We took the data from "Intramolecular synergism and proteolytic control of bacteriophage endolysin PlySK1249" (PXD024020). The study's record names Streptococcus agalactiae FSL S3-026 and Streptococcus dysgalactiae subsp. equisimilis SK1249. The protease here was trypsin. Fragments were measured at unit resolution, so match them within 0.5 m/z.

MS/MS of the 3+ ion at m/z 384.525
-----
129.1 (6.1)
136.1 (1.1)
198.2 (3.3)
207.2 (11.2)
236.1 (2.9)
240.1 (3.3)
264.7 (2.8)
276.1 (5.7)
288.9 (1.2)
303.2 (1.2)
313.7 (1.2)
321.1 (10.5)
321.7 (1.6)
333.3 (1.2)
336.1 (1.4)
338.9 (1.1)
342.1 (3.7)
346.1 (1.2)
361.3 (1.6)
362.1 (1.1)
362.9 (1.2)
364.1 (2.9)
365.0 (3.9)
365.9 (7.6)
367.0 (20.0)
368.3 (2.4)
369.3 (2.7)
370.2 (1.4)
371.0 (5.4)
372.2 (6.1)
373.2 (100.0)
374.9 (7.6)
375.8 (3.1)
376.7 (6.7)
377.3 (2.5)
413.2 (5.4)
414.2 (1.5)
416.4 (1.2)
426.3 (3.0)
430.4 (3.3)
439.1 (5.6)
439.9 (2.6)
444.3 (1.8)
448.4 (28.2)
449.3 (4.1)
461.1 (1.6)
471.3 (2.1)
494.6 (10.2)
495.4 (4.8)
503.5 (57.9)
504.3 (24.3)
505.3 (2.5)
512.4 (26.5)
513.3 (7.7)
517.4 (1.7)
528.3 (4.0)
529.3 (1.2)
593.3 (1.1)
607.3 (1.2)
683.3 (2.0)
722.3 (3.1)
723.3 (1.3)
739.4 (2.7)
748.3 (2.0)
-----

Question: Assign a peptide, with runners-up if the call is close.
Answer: KQFGYDHTR, probability 0.99

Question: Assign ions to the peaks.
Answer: 207.2 -> y3^2+ | 240.1 -> b2-NH3 | 264.7 -> y4^2+ | 276.1 -> y2 | 374.9 -> y6^2+ | 413.2 -> y3 | 414.2 -> y3 M+1 | 448.4 -> y7^2+ | 512.4 -> y8^2+ | 528.3 -> y4 | 529.3 -> y4 M+1 | 739.4 -> b6 | 748.3 -> y6

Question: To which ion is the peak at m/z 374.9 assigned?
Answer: m/z 374.9 is y6^2+: the last 6 residues (GYDHTR), charge 2+.

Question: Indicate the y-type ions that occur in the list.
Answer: y2, y3, y4, y6, y7 and y8.

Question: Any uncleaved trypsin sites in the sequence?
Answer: 1, after K1.